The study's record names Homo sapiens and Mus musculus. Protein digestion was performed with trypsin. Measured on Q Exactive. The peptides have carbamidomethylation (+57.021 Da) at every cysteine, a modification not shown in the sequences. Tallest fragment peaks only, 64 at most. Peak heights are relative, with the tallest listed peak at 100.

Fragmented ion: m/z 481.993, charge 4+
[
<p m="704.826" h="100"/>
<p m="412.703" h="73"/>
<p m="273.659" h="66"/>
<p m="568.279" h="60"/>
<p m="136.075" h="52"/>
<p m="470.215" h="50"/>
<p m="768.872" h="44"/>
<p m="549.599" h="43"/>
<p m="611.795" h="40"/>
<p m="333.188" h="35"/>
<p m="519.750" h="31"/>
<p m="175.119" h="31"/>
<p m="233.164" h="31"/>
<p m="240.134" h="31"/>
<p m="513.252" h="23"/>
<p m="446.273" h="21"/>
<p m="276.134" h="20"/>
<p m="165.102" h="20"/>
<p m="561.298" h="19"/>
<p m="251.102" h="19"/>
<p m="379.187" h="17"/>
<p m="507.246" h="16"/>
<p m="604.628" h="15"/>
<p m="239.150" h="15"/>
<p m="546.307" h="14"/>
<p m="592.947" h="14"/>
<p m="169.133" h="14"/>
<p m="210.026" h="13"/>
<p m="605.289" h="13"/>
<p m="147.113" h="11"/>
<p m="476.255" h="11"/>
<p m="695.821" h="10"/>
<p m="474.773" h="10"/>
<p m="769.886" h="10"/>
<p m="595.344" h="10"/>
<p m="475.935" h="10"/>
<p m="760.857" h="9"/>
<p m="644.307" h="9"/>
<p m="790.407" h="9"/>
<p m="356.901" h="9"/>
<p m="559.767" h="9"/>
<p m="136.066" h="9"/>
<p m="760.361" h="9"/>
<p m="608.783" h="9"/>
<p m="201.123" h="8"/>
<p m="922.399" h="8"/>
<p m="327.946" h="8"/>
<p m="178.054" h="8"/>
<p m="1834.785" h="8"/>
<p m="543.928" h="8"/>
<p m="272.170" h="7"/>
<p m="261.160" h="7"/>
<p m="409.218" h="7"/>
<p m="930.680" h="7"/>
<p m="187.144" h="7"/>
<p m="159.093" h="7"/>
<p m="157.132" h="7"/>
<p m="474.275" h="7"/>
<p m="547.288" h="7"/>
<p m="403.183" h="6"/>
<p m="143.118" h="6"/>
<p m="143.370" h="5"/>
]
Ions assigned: [(136.075, "Y immonium"), (175.119, "y1"), (233.164, "a2"), (261.160, "b2"), (273.659, "y5++"), (276.134, "int(FQ)"), (379.187, "y10+++"), (412.703, "y7++"), (470.215, "y8++"), (519.750, "y9++"), (546.307, "y5"), (559.767, "y10-NH3++"), (568.279, "y10++"), (604.628, "y16+++"), (611.795, "y11++"), (644.307, "y6-NH3"), (695.821, "y13-H2O++"), (704.826, "y13++"), (760.361, "y14-NH3++"), (760.857, "y14-NH3++ 13C"), (768.872, "y14++"), (790.407, "b7"), (922.399, "y8-NH3")]
Top candidate: IFQKGESPVDYDGGRTR - secure, 99%
Modifications: none
Formula: C83H129N25O28
Bond coverage: 11 of 16
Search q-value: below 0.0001
Residues the ladder does not order: G5-E6, Y11-D12, G13-T16